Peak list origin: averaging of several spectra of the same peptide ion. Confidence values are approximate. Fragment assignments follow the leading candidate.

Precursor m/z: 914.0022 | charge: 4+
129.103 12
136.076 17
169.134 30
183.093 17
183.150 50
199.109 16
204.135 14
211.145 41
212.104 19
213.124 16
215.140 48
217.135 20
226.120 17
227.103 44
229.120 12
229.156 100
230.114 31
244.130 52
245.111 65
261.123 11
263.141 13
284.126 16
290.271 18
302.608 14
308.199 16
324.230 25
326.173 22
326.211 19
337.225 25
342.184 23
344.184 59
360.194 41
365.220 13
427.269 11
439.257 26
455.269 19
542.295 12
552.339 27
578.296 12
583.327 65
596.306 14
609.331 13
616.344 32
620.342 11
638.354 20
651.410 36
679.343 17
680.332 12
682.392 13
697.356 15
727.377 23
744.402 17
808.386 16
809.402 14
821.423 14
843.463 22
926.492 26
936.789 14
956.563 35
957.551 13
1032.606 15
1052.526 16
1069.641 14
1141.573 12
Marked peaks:
y2+ +GK: 204.135
y7+: 616.344
y8+ +Q: 744.402
y9+ +V: 843.463
y10+ +L: 956.563
y11+ +I: 1069.641
b2+ +ID: 229.120
b3+ +P: 326.173
b4+ +I: 439.257
b5+ +L: 552.339
b6+ +V: 651.410
y1-H2O+: 129.103
y6-NH3+: 542.295
y8-NH3+: 727.377
y10+ iso1: 957.551
Top hit: IDPILVPDPAQVAEMLAPVLTGN(+0.98)DLILVQGAGNIGK
Conf.: probable, 90%
Alternatives: n/a
PTMs: deamidation on N23
Calculated monoisotopic mass: 3651.9797 Da

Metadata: The origin of the sample is Escherichia coli. For these spectra the fragmentation method was HCD.